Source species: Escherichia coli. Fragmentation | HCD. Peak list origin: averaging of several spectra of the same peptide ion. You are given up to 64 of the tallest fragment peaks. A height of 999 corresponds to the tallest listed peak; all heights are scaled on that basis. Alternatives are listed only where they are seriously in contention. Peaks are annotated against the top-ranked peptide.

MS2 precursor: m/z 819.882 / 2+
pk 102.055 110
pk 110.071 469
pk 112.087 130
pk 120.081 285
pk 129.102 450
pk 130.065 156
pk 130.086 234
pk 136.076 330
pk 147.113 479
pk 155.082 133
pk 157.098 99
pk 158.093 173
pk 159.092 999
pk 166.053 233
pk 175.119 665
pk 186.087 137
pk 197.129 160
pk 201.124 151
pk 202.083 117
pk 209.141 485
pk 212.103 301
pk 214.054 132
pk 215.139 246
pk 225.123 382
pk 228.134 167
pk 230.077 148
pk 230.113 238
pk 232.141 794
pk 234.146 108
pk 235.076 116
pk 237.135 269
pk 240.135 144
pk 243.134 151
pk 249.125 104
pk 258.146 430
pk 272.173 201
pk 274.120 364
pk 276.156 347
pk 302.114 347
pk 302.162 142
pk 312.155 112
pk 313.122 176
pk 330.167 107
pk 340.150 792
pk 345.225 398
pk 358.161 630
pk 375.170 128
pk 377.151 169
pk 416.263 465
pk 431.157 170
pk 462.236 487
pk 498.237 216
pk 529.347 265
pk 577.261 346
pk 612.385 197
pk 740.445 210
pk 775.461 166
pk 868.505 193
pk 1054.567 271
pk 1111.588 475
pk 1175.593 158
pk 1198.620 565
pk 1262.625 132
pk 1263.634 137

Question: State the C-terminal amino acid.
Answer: Arginine (R)

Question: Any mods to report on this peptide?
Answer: Reportable modification: yes; oxidation on M4 and oxidation on M11.

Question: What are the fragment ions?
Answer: 175.119 y_1 +R; 232.141 y_2 +G; 345.225 y_3 +I; 416.263 y_4 +A; 529.347 y_5 +L; 1175.593 y_11; 1262.625 y_12 +S; 230.113 b_3 +AGT; 377.151 b_4 +M[Oxidation]; 158.093 y_1-NH3; 612.385 y_6-CH4SO; 740.445 y_7-CH4SO; 868.505 y_8-CH4SO; 1054.567 y_10-CH4SO; 1111.588 y_11-CH4SO; 1198.620 y_12-CH4SO; 212.103 b_3-H2O; 202.083 internal-SGG; 102.055 imm(E); 112.087 imm(R-NH3); 1263.634 y_12 iso1

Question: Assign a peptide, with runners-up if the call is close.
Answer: AGTM[Oxidation]SGGEQQM[Oxidation]LAIGR
Confidence: 0.99

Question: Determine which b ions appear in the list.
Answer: b3 and b4.

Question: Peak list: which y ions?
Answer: y1, y2, y3, y4, y5, y11 and y12.

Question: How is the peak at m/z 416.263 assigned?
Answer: The ion observed at m/z 416.263 is y_4. It represents the last 4 residues (AIGR), charge 1+.

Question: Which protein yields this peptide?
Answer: High-affinity branched-chain amino acid transport ATP-binding protein LivF (livF, P22731), residues 135 to 150.